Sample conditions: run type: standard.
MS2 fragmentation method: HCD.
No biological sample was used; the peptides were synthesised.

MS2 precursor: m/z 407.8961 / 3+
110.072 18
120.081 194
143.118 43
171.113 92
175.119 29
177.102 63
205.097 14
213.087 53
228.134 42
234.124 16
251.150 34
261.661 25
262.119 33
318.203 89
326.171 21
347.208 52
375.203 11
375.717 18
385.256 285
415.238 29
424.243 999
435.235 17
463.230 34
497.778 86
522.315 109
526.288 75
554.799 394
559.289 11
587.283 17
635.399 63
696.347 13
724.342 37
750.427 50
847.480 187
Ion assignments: 424.243: y7++; 554.799: y10++; 385.256: y3+; 120.081: immonium F; 847.480: y7+; 522.315: y4+; 171.113: b2+; 318.203: y5++; 497.778: y8++; 526.288: y9++; 177.102: int. GF-CO; 635.399: y5+; 213.087: int. PD; 347.208: a4+; 750.427: y6+; 143.118: a2+; 228.134: b3+; 251.150: int. LH; 463.230: int. PDLH; 262.119: int. GGF; 175.119: y1+; 415.238: y7-H2O++; 261.661: y4++; 326.171: int. PDL; 375.717: y6++; 110.072: immonium H; 587.283: b6+; 205.097: int. GF; 375.203: b4+; 559.289: a6+
Suggested sequence: LGGFPDLHPLR - 99%
Formula: C57H88N16O14
Monoisotopic mass: 1220.6666 Da
Explained intensity: 97%
Backbone bonds with an ion: 9 of 10